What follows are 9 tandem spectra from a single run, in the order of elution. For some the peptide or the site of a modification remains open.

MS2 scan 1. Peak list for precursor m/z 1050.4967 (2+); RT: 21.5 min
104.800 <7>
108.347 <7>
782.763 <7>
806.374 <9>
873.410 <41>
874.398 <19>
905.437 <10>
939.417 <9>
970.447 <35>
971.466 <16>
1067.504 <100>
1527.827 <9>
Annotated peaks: 873.410: y8, 970.447: y9, 1067.504: y10, 905.437: b9
Peptide: STISSIDNSQPPPPSN(deam)TNDK
Conf.: very low
Could also be: STISSIDNSQPPPPSNTN(deam)DK [very low]
The doubt is over which residue is modified.
Observed mass: 2098.979 Da

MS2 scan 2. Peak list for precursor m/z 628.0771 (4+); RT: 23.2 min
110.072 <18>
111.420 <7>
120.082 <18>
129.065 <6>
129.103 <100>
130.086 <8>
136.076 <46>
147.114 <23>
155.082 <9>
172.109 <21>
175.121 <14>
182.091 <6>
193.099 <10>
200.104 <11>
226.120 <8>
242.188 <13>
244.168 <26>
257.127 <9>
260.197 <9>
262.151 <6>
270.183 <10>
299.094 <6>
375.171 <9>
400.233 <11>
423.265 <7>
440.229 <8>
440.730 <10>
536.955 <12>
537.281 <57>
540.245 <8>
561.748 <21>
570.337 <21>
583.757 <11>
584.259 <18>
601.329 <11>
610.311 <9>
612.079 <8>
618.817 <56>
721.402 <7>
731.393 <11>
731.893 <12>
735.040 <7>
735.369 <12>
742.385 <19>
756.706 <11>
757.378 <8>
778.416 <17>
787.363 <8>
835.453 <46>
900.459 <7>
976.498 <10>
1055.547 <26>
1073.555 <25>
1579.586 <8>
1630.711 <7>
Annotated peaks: 175.121: y1, 400.233: y3, 570.337: y5, 742.385: y7, 440.229: y8(2+), 976.498: y9, 1073.555: y10, 537.281: y10(2+), 601.329: y11(2+), 731.393: y13(2+), 536.955: y14(3+), 242.188: b2, 900.459: b8, 1055.547: y10-H2O, 110.072: imm(H), 120.082: imm(F), 440.730: y8(2+) isotope, 731.893: y13(2+) isotope
Peptide: LKDKDGNEFM(ox)LKPPHGDGLPQR isolated at M+1
Conf.: very high
Molecular formula: C109H174N32O34S | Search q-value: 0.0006 | Protein match: Aconitate hydratase, mitochondrial (ACO1, P19414) | Observed mass: 2508.279 Da (M+1 peak)

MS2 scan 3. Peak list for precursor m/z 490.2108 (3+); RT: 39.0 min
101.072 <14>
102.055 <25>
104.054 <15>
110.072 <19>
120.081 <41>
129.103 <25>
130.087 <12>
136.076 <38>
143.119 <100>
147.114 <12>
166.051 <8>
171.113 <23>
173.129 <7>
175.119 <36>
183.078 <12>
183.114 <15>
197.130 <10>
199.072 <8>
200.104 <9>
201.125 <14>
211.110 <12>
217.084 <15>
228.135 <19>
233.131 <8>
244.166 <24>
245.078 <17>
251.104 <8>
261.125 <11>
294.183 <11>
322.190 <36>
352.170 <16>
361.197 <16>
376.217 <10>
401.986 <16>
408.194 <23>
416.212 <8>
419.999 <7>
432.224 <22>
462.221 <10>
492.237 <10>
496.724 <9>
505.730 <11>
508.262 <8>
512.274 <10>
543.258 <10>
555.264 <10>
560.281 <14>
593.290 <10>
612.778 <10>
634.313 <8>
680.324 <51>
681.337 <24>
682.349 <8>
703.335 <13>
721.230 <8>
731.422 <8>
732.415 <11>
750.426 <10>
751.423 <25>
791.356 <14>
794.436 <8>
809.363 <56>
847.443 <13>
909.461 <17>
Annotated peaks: 175.119: y1, 432.224: y4, 560.281: y5, 505.730: y9(2+), 555.264: y10(2+), 612.778: y11(2+), 245.078: b2, 543.258: y5-NH3, 496.724: y9-H2O(2+), 721.230: b6-H2O, 102.055: a1, 217.084: a2, 101.072: imm(Q)
Peptide: EDDVEEAVQAADR plus a sodium ion in place of a proton (+21.982 Da), site not determined
Conf.: high
Protein match: Potassium-activated aldehyde dehydrogenase, mitochondrial (ALD4, P46367) | Observed mass: 1467.611 Da

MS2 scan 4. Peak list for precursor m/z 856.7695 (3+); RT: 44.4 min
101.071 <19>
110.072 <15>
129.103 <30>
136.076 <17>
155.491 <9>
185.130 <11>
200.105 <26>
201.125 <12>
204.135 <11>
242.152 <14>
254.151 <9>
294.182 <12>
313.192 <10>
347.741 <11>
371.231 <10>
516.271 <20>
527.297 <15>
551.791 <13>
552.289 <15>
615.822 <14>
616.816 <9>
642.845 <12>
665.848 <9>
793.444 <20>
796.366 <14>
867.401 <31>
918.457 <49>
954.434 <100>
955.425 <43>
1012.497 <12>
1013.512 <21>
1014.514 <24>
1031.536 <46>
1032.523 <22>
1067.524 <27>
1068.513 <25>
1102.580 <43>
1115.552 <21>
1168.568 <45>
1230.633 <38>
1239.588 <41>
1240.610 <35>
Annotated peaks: 204.135: y2, 527.297: y5, 796.366: y8, 867.401: y9, 954.434: y10, 1067.524: y11, 1168.568: y12, 1239.588: y13, 371.231: b3, 918.457: b8, 1031.536: b9, 516.271: b9(2+), 1102.580: b10, 551.791: b10(2+), 1230.633: b11, 615.822: b11(2+), 129.103: y1-H2O, 1013.512: b9-H2O, 1014.514: b9-NH3, 1012.497: b20-H2O(2+), 185.130: internal IA, 200.105: internal AQ, 201.125: internal IS, 313.192: internal IAQ, 101.071: imm(Q), 110.072: imm(H), 552.289: b10(2+) isotope
Peptide: KEITTSEEIAQVATISAN(-nh3)GDSHVGK
Conf.: moderate
Observed mass: 2567.287 Da

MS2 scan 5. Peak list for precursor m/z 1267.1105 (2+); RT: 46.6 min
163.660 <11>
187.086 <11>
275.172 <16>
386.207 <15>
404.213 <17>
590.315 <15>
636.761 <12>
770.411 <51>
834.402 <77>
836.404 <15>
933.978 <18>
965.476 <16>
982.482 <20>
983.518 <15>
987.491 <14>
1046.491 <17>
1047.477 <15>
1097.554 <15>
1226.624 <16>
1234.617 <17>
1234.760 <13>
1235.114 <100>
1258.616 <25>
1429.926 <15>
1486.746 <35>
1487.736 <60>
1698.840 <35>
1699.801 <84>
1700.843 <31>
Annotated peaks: 275.172: y2, 404.213: y3, 590.315: y5, 834.402: y7, 1046.491: y9, 965.476: y17(2+), 987.491: b8, 1486.746: b13, 1698.840: b15, 386.207: y3-H2O, 770.411: y7-CH4SO, 982.482: y9-CH4SO, 1234.617: precursor-CH4SO(2+), 1235.114: precursor-CH4SO(2+) isotope
Peptide: WLSTDLRDGNQSLPDPM(ox)SVEQK isolated at M+1
Conf.: high
Molecular formula: C107H170N30O39S | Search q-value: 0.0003 | Protein match: 2-isopropylmalate synthase (LEU4, P06208) | Observed mass: 2532.206 Da (M+1 peak)

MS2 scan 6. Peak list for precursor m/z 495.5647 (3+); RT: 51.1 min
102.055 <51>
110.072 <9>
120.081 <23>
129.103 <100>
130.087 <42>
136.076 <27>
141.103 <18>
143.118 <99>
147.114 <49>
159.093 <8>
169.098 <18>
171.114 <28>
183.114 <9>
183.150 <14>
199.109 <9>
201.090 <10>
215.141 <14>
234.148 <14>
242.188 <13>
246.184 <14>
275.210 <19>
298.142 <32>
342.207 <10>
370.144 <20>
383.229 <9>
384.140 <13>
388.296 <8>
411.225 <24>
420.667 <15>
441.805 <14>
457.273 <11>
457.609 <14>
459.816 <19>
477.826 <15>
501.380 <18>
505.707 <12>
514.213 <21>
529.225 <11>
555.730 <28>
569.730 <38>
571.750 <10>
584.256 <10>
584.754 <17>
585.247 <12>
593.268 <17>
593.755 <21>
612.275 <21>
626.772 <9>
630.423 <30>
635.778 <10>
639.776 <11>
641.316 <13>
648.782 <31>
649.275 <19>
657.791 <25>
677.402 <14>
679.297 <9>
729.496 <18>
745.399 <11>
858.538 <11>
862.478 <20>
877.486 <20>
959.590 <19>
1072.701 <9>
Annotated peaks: 147.114: y1, 234.148: y2, 593.268: y11(2+), 657.791: y12(2+), 171.114: b2, 129.103: y1-H2O, 130.087: y1-NH3, 584.754: y11-NH3(2+), 648.782: y12-H2O(2+), 649.275: y12-NH3(2+), 143.118: a2, 102.055: imm(E), 159.093: imm(W)
Peptide: GLEGWGETAAQLSK with a calcium ion in place of two protons (+37.947 Da); the site is not settled
Conf.: low
Observed mass: 1483.672 Da

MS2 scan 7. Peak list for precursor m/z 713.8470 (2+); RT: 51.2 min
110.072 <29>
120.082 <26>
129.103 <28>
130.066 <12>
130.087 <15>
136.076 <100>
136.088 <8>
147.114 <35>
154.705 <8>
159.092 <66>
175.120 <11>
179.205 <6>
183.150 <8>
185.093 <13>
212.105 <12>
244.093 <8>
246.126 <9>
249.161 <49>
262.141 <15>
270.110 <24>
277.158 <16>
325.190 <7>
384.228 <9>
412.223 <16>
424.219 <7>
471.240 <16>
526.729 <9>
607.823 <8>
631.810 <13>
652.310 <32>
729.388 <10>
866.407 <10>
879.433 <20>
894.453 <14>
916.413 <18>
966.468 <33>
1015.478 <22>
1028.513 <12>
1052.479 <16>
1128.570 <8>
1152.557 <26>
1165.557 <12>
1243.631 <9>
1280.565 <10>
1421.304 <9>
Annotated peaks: 147.114: y1, 262.141: y2, 916.413: y8, 1015.478: y9, 1128.570: y10, 185.093: b2, 412.223: b4, 729.388: b7, 866.407: b8, 1052.479: b10, 1165.557: b11, 1280.565: b12, 129.103: y1-H2O, 130.087: y1-NH3, 384.228: a4, 325.190: internal PNI, 120.082: imm(F)
Peptide: SPNIVFADADLDK with a sodium ion in place of a proton (+21.982 Da); the site is not settled
Conf.: high
Protein match: Aldehyde dehydrogenase 5, mitochondrial (ALD5, P40047) | Observed mass: 1425.679 Da

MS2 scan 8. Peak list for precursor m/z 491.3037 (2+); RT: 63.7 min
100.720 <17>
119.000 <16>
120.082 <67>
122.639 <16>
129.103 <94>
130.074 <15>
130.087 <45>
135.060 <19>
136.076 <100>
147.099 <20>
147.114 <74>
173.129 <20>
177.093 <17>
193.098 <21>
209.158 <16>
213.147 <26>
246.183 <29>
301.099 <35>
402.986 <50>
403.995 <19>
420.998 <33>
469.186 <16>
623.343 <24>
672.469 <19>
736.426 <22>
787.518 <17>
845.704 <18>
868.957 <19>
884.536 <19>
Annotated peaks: 147.114: y1, 246.183: y2, 672.469: y6, 623.343: b6, 736.426: b7, 129.103: y1-H2O, 130.087: y1-NH3
Peptide: PPDLSLIVK
Conf.: very high
Molecular formula: C46H80N10O13 | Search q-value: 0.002 | Protein match: Cytochrome c1, heme protein, mitochondrial (CYT1, P07143) | Observed mass: 980.593 Da

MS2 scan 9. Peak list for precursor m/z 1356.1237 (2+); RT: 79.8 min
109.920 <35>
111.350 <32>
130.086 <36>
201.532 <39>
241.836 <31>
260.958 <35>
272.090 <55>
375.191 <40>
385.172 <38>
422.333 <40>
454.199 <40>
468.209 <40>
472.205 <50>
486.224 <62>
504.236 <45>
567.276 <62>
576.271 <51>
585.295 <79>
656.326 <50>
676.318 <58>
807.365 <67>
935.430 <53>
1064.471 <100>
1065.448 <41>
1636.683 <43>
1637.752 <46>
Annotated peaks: none
Peptide: none found
Observed mass: 2710.233 Da

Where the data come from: Organism(s): Saccharomyces cerevisiae. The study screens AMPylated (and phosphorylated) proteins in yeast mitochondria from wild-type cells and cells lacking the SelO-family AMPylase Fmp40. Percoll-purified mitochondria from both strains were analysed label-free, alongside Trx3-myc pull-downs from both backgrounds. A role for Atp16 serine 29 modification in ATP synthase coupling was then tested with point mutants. Sample conditions: material: mitochondria; genotype: fmp40 deletion; method: Orbitrap Exploris 480, DDA positive mode. The protease here was trypsin. Tandem mass spectra were obtained by HCD.